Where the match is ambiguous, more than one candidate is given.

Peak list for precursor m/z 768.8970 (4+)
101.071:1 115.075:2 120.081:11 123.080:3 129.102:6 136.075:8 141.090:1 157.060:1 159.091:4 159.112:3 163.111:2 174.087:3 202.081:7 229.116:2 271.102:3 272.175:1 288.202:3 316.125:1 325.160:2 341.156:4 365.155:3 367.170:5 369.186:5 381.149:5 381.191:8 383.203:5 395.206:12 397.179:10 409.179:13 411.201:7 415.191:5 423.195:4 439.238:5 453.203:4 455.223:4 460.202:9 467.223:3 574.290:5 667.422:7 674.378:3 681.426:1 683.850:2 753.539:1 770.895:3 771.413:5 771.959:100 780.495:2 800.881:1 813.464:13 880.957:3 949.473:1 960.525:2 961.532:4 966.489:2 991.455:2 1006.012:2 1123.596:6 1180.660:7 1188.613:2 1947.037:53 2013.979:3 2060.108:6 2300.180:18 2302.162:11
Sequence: no confident match
Precursor neutral mass: 3071.559 Da

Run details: The study covers Homo sapiens and Mus musculus. Polysome or detergent-resistant aggregate proteins precipitated with methanol-chloroform, reduced, alkylated and trypsin digested in urea. Peptides were separated by nanoLC on a C18 EASY-Spray column and analysed by data-dependent MS/MS on a Q Exactive Plus or Orbitrap Elite. Conditions of this sample: method: HCD, Orbitrap MS/MS peak list (MaxQuant). Cleavage enzyme: trypsin. Peaks come from MaxQuant's processed lists, in which most multiply charged fragments are given as 1+.